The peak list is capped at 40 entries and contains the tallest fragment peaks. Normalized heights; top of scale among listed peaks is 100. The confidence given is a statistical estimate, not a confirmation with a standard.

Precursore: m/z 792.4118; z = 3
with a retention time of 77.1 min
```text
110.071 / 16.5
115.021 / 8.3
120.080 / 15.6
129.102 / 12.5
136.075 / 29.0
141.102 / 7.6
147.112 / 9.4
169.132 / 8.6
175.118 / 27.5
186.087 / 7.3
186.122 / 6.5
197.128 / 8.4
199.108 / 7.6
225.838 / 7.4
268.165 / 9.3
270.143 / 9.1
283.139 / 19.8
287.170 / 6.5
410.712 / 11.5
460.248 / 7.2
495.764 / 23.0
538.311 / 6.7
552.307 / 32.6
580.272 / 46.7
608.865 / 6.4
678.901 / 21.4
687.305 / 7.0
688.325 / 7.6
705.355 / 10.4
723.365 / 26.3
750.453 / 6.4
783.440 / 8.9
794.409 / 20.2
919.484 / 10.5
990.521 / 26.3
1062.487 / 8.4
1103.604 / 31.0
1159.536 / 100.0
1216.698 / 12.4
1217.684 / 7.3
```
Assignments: y9+ = 1159.54, y9++ = 580.27, b10++ = 552.31, b10+ = 1103.60, immonium Y = 136.08, b9+ = 990.52, b6+ = 723.37, b9++ = 495.76, int PGQ = 283.14, immonium F = 120.08, y1-H2O+ = 129.10, b11+ = 1216.70, b7++ = 410.71, b8+ = 919.48, b6-H2O+ = 705.36, y1+ = 147.11, int PVA = 268.17, b2-NH3+ = 270.14, int PV-CO = 169.13, y8+ = 1062.49, int PV = 197.13, int GQ = 186.09, b8++ = 460.25, int PGQFQE = 687.31, b2+ = 287.17
Suggested sequence: TK[Carbamidomethyl]VSSYPVALIPGQFQEYYK, probability 30%; or [Carbamidomethyl]-TKVSSYPVALIPGQFQEYYK, probability 5%
Positional isomers that this scan does not fully resolve.

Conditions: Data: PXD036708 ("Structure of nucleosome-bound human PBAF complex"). Source organism: Homo sapiens. Recorded for this sample: strain: Expi293F; material: purified recombinant PBAF complex bound to acetylated nucleosome; treatment: DSS cross-linking with ADP-BeF3. The peptides come from proteins digested with trypsin. MS2 spectra: HCD, acquired on Q Exactive.